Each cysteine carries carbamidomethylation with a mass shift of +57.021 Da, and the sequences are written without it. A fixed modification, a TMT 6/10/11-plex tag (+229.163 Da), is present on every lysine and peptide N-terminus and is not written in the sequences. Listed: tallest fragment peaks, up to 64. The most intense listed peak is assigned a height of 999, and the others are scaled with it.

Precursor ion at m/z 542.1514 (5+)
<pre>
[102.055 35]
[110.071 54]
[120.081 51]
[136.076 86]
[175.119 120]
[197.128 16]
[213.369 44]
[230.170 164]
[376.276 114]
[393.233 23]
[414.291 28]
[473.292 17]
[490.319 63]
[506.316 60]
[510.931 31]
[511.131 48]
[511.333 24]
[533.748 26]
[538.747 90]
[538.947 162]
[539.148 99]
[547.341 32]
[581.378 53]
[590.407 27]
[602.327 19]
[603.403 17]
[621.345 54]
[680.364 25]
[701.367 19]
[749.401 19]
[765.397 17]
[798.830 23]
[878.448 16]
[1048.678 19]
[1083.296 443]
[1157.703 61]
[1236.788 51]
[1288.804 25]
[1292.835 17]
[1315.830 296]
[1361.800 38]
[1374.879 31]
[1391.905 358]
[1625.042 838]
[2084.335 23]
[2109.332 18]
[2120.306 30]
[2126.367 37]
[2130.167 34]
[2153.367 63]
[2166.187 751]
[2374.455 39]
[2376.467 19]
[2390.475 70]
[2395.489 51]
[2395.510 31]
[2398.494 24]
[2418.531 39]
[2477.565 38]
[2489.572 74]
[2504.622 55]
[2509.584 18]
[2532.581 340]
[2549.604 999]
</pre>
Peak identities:
ion	m/z
y1 +R	175.119
y5	581.378
y9	1292.835
y10 +V	1391.905
y16	2120.306
b7	1315.830
b12	2126.367
y10-NH3	1374.879
b12-NH3	2109.332
p-NH3(5+)	538.747
tag ion	230.170
p-NH3(5+) isotope	538.947
p-NH3(5+) 2nd isotope	539.148
Matches:
1) KAAGKGDVPTKRPPVLR	fairly high, 90%
PTMs: only the fixed ones
Chemical formula: C111[13C]16H220N30[15N]4O29
Mass error: +0.1 ppm
Intensity explained: 22%
Backbone bonds with an ion: 5 of 16
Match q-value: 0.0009
Protein match: Large ribosomal subunit protein eL8 (RPL7A, P62424)
Location: 121-137
Species: Homo sapiens
Neutral mass: 2705.721 Da

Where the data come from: The material is from Homo sapiens. Digestion: trypsin. Spectra were acquired on Q Exactive HF-X. Where isotope peaks gave a fragment's charge, it was converted to its singly charged m/z.